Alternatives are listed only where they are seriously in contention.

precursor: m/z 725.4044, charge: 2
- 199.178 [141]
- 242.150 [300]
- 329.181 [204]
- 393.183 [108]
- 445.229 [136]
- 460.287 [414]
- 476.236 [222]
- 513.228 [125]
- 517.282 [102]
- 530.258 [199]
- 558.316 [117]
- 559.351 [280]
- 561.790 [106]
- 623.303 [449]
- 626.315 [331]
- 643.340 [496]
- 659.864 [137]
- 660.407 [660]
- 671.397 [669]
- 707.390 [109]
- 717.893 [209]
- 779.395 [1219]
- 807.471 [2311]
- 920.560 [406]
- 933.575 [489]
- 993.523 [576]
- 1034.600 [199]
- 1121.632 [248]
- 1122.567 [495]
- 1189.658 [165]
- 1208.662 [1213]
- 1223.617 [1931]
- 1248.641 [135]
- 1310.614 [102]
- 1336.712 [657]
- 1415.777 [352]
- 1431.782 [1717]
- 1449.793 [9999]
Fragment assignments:
- y3, 460.287
- y4, 559.351
- y5, 660.407
- y6, 807.471
- y7, 920.560
- y8, 1034.600
- y9, 1121.632
- y10, 1208.662
- y11, 1336.712
- b2, 242.150
- b3, 329.181
- b5, 530.258
- b6, 643.340
- y11-H2O(2+), 659.864
- b5-NH3, 513.228
- b6-NH3, 626.315
Top hit: LQSSNIFTVAK(+86.04)R
Conf.: 90%
Molecular formula: C64H108N18O20; Mass error: -3.1 ppm; Matched intensity: 30%; Bond coverage: 9 of 11; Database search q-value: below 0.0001; Organism: Mus musculus; Stretches of unproven order: A10-R12

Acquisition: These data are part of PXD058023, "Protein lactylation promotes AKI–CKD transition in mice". The sample originates from Mus musculus. Experimental condition: material: kidney. Cleavage enzyme: trypsin. The spectra were recorded on timsTOF Pro. Fragment peaks have been charge-reduced to 1+ wherever their charge could be determined.